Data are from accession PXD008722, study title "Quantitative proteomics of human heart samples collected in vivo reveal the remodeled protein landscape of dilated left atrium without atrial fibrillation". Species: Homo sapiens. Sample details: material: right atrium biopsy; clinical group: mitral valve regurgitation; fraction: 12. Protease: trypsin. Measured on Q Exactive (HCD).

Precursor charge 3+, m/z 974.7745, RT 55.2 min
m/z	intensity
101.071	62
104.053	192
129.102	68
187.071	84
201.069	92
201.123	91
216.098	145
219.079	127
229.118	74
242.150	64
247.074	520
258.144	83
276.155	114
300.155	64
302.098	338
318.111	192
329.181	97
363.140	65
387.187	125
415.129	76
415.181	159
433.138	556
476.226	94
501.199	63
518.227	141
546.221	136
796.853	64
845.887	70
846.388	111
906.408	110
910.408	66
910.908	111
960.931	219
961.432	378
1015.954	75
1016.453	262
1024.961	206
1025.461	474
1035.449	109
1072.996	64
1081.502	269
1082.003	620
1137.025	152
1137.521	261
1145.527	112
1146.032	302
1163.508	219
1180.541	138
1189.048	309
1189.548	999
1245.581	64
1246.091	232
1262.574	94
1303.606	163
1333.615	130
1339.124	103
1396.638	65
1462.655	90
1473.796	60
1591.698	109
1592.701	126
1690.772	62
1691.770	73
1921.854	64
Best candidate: MDADLSQLQTEVEEAVQEC(cam)RNAEEK (prob. 99%)
Mods: carbamidomethylation on C19
Formula: C117H192N34O49S2
Monoisotopic mass: 2921.3019 Da
Error: -0.1 ppm
Share of listed intensity explained: 78%
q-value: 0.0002
Organism: Homo sapiens
Neutral mass: 2921.302 Da
Fragment matches:
- 101.071: imm Q
- 104.053: imm M
- 129.102: y1-H2O
- 187.071: internal DA
- 201.123: internal LS
- 216.098: internal SQ
- 219.079: a2
- 229.118: internal DL
- 242.150: internal QL
- 247.074: b2
- 258.144: y2-H2O
- 276.155: y2
- 300.155: internal ADL
- 302.098: internal DAD
- 318.111: b3
- 329.181: internal LSQ
- 387.187: y3-H2O
- 415.129: b4-H2O
- 415.181: internal DADL
- 433.138: b4
- 518.227: y8++
- 546.221: b5
- 845.887: y14++
- 846.388: y14++ iso1
- 906.408: y7
- 910.408: y15++
- 910.908: y15++ iso1
- 960.931: y16++
- 961.432: y16++ iso1
- 1015.954: y17-H2O++
- 1016.453: y17-NH3++
- 1024.961: y17++
- 1025.461: y17++ iso1
- 1035.449: y8
- 1072.996: y18-NH3++
- 1081.502: y18++
- 1082.003: y18++ iso1
- 1137.025: y19-NH3++
- 1137.521: y19-NH3++ iso1
- 1145.527: y19++
- 1163.508: y9
- 1180.541: y20-NH3++
- 1189.048: y20++
- 1245.581: y21++
- 1262.574: y10
- 1333.615: y11
- 1462.655: y12
- 1591.698: y13
- 1592.701: y13 iso1
- 1690.772: y14
- 1691.770: y14 iso1